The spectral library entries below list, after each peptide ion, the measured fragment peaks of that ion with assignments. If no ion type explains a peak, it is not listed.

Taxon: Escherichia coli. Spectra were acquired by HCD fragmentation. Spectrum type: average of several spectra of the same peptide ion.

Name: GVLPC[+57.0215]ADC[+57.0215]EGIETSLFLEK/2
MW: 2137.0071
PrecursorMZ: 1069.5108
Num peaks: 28
147.1129 17 y1
157.0973 20 b2
230.0958 19 PC[+57.0215]-CO internal
258.0905 47 PC[+57.0215] internal
258.1448 15 y2-H2O
270.1813 12 b3
276.1555 19 y2
329.1277 21 PC[+57.0215]A internal
389.2396 24 y3
444.1550 42 PC[+57.0215]AD internal
536.3085 28 y4
604.1856 6 PC[+57.0215]ADC[+57.0215] internal
649.3929 9 y5
733.2279 15 PC[+57.0215]ADC[+57.0215]E internal
736.4253 14 y6
837.4745 19 y7
925.9212 7 y16-H2O^2
934.9245 100 y16^2
966.5149 30 y8
991.4674 15 y17^2
1079.6001 7 y9
1136.6208 35 y10
1265.6646 14 y11
1425.6942 21 y12
1540.7211 22 y13
1611.7596 24 y14
1771.7891 9 y15
1868.8434 30 y16
How sure: confident

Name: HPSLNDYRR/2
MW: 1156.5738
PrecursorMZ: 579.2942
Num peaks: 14
86.0973 21 immonium L/I
110.0718 100 immonium H
175.1194 59 y1
235.1192 88 b2
462.2401 19 y7^2
494.2849 18 y3
501.7553 12 y8-H2O^2
502.2546 12 y8-NH3^2
510.7653 87 y8^2
570.2883 58 prec-H2O^2
646.2959 11 b6-H2O
906.4552 9 y7-NH3
923.4620 12 y7
1020.5139 11 y8
How sure: confident